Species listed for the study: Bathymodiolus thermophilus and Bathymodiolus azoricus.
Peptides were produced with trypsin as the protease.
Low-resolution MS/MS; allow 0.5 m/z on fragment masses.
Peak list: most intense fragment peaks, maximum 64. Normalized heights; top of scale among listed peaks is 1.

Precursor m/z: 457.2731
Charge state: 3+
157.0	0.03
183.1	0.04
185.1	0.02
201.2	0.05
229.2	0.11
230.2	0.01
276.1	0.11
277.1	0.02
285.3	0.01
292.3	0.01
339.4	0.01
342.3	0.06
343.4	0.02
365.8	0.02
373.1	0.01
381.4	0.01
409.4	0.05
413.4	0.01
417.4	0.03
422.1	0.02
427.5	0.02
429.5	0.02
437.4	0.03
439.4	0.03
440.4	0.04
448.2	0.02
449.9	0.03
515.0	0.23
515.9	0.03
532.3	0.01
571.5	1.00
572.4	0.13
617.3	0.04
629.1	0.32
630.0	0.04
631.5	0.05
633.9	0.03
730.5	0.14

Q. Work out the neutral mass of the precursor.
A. In daltons, 1368.797, from (m/z − 1.00728) × 3.

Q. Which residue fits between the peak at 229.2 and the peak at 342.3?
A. Spacing 113.1 -> leucine or isoleucine (L/I), residue mass 113.1.

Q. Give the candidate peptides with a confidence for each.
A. {"LDLIGNLVDAAKK": "confident, 99%"}

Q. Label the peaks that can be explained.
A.
201.2,a(2)
229.2,b(2)
342.3,b(3)
417.4,y(4)
437.4,b(4)-H2O
515.0,y(10)(2+)
571.5,y(11)(2+)
629.1,y(12)(2+)
631.5,y(6)